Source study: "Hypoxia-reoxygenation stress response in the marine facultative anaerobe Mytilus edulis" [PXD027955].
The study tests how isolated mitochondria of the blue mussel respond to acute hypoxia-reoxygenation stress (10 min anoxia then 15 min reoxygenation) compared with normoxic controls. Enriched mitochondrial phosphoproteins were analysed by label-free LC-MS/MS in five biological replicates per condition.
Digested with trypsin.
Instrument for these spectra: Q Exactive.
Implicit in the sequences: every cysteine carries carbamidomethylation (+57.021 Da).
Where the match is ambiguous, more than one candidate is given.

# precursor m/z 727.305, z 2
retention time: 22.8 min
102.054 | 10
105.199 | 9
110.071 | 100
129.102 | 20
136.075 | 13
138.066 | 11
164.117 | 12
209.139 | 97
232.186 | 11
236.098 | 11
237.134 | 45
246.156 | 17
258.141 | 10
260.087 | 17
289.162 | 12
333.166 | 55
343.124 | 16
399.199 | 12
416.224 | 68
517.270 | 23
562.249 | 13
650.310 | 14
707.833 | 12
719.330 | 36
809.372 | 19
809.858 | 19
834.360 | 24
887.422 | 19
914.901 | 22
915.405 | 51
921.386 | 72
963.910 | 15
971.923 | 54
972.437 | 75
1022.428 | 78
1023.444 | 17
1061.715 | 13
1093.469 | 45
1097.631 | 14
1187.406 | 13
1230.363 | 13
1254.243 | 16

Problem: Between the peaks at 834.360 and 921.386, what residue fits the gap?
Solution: Gap of 87.026 observed, consistent with residue mass 87.032 for serine (S).

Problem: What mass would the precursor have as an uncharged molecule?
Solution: Multiplying (m/z − 1.00728) by 2 gives a neutral mass of 1452.595 Da.

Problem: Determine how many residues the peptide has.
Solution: The peptide is 14 residues long.

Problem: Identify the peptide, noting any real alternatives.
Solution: SGDTATSDSDVENR [99%]

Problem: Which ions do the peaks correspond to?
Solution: 102.054 = imm. E, 260.087 = b3, 289.162 = y2, 343.124 = b4-18, 517.270 = y4, 719.330 = y6, 834.360 = y7, 921.386 = y8, 1022.428 = y9, 1093.469 = y10

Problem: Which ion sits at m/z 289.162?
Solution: What appears at m/z 289.162 is y2, namely the last 2 residues (NR), charge 1+.

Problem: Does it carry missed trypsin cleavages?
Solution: No, none.